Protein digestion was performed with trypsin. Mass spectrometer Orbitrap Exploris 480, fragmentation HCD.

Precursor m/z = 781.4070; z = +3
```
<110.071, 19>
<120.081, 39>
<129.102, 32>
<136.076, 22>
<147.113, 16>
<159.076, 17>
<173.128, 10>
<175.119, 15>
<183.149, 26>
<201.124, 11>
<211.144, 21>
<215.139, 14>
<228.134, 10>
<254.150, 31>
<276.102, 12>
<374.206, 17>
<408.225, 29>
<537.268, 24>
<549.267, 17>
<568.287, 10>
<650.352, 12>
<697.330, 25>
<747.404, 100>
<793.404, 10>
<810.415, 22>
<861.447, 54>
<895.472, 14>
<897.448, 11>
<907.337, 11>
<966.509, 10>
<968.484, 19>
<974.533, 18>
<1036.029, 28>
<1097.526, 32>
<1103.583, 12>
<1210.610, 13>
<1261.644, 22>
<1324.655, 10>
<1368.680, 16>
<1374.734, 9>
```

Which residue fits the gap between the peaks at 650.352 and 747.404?
The spacing comes out at 97.052. That corresponds to proline (P), residue mass 97.053.

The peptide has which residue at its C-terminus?
The residue is lysine (K).

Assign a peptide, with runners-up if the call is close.
ASLPLYGHEISAEINPLEGGFK - 99%

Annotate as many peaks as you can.
147.113 [y1] | 408.225 [y4] | 537.268 [y5] | 650.352 [y6] | 747.404 [y7] | 374.206 [y7^2+] | 861.447 [y8] | 974.533 [y9] | 1103.583 [y10] | 1261.644 [y12] | 1374.734 [y13] | 1036.029 [y19^2+] | 159.076 [b2] | 968.484 [b9] | 1368.680 [b13] | 129.102 [y1-H2O] | 254.150 [b3-H2O] | 173.128 [internal SL-CO] | 183.149 [internal LP-CO] | 201.124 [internal SL] | 211.144 [internal LP] | 228.134 [internal IN] | 568.287 [internal PLYGH] | 697.330 [internal PLYGHE] | 110.071 [immonium H] | 120.081 [immonium F] | 136.076 [immonium Y]

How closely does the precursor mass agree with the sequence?
From the calculated m/z, 781.4057, an error of +1.6 ppm follows.